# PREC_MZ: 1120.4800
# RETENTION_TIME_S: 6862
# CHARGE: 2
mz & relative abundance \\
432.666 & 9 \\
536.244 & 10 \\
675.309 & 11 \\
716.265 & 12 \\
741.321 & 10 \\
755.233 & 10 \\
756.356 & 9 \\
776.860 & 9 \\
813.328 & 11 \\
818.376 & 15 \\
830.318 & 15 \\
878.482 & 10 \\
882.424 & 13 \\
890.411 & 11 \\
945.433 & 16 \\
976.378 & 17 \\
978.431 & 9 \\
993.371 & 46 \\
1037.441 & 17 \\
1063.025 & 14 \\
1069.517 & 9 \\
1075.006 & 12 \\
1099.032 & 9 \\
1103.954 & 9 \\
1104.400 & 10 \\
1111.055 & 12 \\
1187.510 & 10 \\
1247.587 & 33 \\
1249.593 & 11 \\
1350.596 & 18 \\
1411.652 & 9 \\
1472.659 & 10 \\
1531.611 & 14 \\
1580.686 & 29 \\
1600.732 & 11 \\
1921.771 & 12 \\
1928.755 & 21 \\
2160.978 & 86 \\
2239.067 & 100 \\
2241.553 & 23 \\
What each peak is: 1037.441 [y8], 1247.587 [y10], 716.265 [b6], 830.318 [b7], 993.371 [b8], 1350.596 [b11], 1580.686 [b13]
Interpretation: IEDENDNYPIFTEETYTF
Estimated confidence: good
PTMs: none
Chemical formula: C101H138N20O38
Calculated monoisotopic mass: 2238.9481 Da
Matched intensity: 24%
Cleavages seen: 6 of 17
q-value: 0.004
Taxon: Homo sapiens
Precursor neutral mass: 2238.945 Da
Peptide ends: one end was not made by the enzyme
Order taken from the database: I1-D6, P9-I10, T12-E13, E14-F18

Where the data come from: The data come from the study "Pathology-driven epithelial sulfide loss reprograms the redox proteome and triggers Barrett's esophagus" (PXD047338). The sample derives from Homo sapiens. Recorded for this sample: material: esophageal biopsy. The protease here was trypsin. Instrument | timsTOF Pro 2.